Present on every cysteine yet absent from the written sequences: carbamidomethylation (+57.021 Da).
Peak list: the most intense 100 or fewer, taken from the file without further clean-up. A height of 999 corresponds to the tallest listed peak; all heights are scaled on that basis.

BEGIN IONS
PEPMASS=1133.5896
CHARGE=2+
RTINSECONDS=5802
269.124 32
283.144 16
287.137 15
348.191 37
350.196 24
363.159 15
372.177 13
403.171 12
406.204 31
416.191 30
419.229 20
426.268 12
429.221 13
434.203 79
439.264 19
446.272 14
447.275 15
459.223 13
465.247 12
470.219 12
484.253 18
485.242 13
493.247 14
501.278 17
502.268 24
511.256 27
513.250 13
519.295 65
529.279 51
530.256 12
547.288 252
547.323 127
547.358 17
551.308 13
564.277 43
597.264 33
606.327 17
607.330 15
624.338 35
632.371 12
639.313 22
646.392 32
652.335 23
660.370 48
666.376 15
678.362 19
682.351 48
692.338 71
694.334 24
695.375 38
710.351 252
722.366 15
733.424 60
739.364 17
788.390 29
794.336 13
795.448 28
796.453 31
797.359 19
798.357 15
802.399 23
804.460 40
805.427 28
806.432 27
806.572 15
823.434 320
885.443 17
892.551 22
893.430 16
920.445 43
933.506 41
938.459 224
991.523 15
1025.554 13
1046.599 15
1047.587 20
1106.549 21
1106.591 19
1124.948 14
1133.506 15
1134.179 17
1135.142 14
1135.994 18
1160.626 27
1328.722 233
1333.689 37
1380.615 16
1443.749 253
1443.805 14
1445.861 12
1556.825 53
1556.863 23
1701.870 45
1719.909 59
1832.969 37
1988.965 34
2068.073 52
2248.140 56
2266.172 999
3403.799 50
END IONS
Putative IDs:
* AQSFIYIDPANIEASVTWLK | 99%
Monoisotopic mass: 2265.1681 Da
Error: -1.5 ppm
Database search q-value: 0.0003
Residues the ladder does not order: A1-S3, P9-A10, W18-K20
Fragment ions: 446.27 -> y3; 547.32 -> y4; 646.39 -> y5; 733.42 -> y6; 804.46 -> y7; 933.51 -> y8; 1046.60 -> y9; 1160.63 -> y10; 1328.72 -> y12; 1443.75 -> y13; 722.37 -> y13^2; 1556.83 -> y14; 1719.91 -> y15; 1832.97 -> y16; 287.14 -> b3; 434.20 -> b4; 547.29 -> b5; 710.35 -> b6; 823.43 -> b7; 938.46 -> b8; 1106.55 -> b10; 1333.69 -> b12; 269.12 -> b3-H2O; 416.19 -> b4-H2O; 529.28 -> b5-H2O; 530.26 -> b5-NH3; 692.34 -> b6-H2O; 805.43 -> b7-H2O; 920.45 -> b8-H2O; 1701.87 -> b16-H2O; 1988.97 -> b18-H2O; 519.30 -> a5; 682.35 -> a6; 2266.17 -> precursor; 348.19 -> internal-SFI; 511.26 -> internal-SFIY; 806.43 -> b7-H2O M+1

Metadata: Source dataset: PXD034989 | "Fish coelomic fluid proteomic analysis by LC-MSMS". Digest: trypsin. The measurements were made on timsTOF Pro.